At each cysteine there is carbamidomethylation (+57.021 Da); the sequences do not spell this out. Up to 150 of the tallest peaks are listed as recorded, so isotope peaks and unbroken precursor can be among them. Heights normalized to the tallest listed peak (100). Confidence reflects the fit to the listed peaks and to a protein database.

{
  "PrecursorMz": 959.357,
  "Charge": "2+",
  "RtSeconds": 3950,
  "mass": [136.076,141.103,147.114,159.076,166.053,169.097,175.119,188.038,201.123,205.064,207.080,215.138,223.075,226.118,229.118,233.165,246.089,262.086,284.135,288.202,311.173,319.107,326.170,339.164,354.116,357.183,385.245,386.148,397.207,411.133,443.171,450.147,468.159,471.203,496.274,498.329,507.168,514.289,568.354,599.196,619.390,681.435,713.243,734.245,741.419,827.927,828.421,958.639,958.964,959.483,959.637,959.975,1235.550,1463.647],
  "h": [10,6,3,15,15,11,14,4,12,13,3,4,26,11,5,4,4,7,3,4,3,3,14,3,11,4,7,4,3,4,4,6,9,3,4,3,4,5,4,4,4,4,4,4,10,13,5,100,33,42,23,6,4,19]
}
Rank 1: DLPAGGGMGGM(+15.99)GGMGGMGGMGM(+15.99)
Confidence: 40%
Other contenders: DLPAGGGMGGMGGM(+15.99)GGMGGMGM(+15.99) - 25%; DLPAGGGM(+15.99)GGMGGMGGMGGMGM(+15.99) - 25%
Marked peaks for the first candidate:
m/z 166.053: y1 +M(+15.99)
m/z 223.075: y2 +G
m/z 354.116: y3 +M
m/z 411.133: y4 +G
m/z 468.159: y5 +G
m/z 599.196: y6 +M
m/z 713.243: y8 +GG
m/z 229.118: b2 +DL
m/z 326.170: b3 +P
m/z 397.207: b4 +A
m/z 159.076: y2-CH4SO
m/z 205.064: y2-H2O
m/z 201.123: a2
m/z 226.118: internal PAG
m/z 246.089: internal GGM
m/z 262.086: internal GGM(+15.99)
m/z 319.107: internal GGM(+15.99)G
m/z 471.203: internal PAGGGM

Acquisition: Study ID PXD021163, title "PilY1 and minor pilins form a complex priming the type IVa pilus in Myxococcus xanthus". The biological source of the sample is Myxococcus xanthus DK 1622. The peptides come from proteins digested with trypsin. Spectrometer: Q Exactive.